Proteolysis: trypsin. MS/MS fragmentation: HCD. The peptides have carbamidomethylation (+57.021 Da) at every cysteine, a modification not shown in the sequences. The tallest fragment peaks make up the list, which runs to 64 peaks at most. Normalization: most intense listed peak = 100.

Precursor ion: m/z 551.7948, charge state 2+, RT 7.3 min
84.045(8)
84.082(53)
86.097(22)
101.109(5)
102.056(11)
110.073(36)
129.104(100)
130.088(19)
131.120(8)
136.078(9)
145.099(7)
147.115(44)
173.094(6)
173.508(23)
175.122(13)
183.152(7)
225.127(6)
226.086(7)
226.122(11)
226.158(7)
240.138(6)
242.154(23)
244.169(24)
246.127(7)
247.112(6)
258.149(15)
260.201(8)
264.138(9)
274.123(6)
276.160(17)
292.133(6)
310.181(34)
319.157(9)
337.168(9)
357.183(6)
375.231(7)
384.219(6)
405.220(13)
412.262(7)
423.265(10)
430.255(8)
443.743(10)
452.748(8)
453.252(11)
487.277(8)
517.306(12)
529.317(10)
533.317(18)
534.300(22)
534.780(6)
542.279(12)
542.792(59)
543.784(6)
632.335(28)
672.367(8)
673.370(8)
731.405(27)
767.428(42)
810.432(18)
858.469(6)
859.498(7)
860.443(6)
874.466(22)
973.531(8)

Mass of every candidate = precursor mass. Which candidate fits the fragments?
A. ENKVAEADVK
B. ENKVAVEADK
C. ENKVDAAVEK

The answer is ENKVDAAVEK, option C. b and y ions that find a matching peak: 7 for A, 7 for B and 9 for C.

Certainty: 99%
Explained peaks: Imm-E-H2O at 84.045, Imm-K-NH3 at 84.082, Imm-K at 101.109, a1 at 102.056, y1-H2O at 129.104, y1-NH3 at 130.088, y1 at 147.115, b2-H2O at 226.086, int. AAV at 242.154, y2-H2O at 258.149, y2 at 276.160, int. VDAA at 357.183, y3 at 375.231, b8-H2O 2+ at 405.220, y8 2+ at 430.255, b4-H2O at 453.252, y9 2+ at 487.277, y5 at 517.306, precursor-H2O 2+ at 542.792, y6 at 632.335, y7 at 731.405, y8 at 859.498